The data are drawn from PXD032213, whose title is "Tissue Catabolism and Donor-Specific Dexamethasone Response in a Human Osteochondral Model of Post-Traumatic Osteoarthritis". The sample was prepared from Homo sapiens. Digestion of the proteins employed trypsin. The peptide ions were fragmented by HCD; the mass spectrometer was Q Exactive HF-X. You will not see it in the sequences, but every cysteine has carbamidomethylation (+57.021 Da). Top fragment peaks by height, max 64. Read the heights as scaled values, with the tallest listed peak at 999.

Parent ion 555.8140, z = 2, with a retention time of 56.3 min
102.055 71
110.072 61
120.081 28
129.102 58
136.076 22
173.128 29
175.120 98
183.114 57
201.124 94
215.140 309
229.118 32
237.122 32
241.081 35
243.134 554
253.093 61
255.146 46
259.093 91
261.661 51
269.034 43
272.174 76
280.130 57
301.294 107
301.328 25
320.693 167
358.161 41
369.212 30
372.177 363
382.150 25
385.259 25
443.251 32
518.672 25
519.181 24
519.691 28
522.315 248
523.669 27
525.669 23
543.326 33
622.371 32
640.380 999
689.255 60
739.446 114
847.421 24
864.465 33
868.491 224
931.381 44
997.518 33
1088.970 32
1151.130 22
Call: LEEVPSALPR (secure)
Precursor error: +4.8 ppm; Intensity explained: 72%; Cleavages seen: 7 of 9; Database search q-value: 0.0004; Measured neutral mass: 1109.613 Da; Order taken from the database: L1-E2, S6-A7
Peak assignments: [(175.120, "y(1)"), (272.174, "y(2)"), (385.259, "y(3)"), (543.326, "y(5)"), (640.380, "y(6)"), (320.693, "y(6)(2+)"), (739.446, "y(7)"), (868.491, "y(8)"), (243.134, "b(2)"), (372.177, "b(3)"), (255.146, "y(2)-NH3"), (622.371, "y(6)-H2O"), (215.140, "a(2)"), (201.124, "int EV-CO"), (229.118, "int EV"), (241.081, "int EE-H2O"), (259.093, "int EE"), (358.161, "int EEV"), (369.212, "int PSAL"), (102.055, "immonium E")]